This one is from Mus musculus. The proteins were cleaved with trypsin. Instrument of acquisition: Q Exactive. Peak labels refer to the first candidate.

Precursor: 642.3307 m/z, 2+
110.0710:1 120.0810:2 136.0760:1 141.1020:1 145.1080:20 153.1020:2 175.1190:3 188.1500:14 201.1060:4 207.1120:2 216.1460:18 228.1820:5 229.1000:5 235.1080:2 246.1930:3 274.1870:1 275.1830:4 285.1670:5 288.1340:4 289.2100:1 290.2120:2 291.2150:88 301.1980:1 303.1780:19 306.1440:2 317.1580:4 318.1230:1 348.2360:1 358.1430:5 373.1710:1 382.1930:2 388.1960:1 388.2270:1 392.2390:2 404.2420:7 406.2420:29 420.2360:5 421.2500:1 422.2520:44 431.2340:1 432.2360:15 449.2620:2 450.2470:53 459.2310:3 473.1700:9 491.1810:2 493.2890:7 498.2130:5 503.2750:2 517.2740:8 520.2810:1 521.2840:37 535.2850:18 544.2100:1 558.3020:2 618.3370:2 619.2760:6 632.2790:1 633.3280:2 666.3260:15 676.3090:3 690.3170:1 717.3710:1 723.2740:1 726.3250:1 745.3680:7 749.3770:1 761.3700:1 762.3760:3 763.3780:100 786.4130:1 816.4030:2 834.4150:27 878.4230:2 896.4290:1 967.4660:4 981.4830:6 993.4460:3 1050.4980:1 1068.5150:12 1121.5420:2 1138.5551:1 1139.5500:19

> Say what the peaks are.
291.2150 -> y1 +K(itraq4); 406.2420 -> y2 +D; 535.2850 -> y3 +E; 666.3260 -> y4 +M; 763.3780 -> y5 +P; 382.1930 -> y5²⁺; 834.4150 -> y6 +A; 981.4830 -> y7 +F; 1068.5150 -> y8 +S; 216.1460 -> b1 +(itraq4)-A; 303.1780 -> b2 +S; 450.2470 -> b3 +F; 521.2840 -> b4 +A; 618.3370 -> b5 +P; 749.3770 -> b6 +M; 878.4230 -> b7 +E; 993.4460 -> b8 +D; 274.1870 -> y1-NH3; 388.2270 -> y2-H2O; 517.2740 -> y3-H2O; 745.3680 -> y5-H2O; 816.4030 -> y6-H2O; 1050.4980 -> y8-H2O; 285.1670 -> b2-H2O; 432.2360 -> b3-H2O; 503.2750 -> b4-H2O; 188.1500 -> a1; 275.1830 -> a2; 422.2520 -> a3; 493.2890 -> a4; 633.3280 -> parent-H2O²⁺; 201.1060 -> internal-PM-CO; 207.1120 -> internal-SF-CO; 229.1000 -> internal-PM; 235.1080 -> internal-SF; 288.1340 -> internal-SFA-H2O; 306.1440 -> internal-SFA; 358.1430 -> internal-PME; 473.1700 -> internal-PMED; 120.0810 -> F immonium; 145.1080 -> intact tag

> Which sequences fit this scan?
(itraq4)-ASFAPMEDK(itraq4), 0.99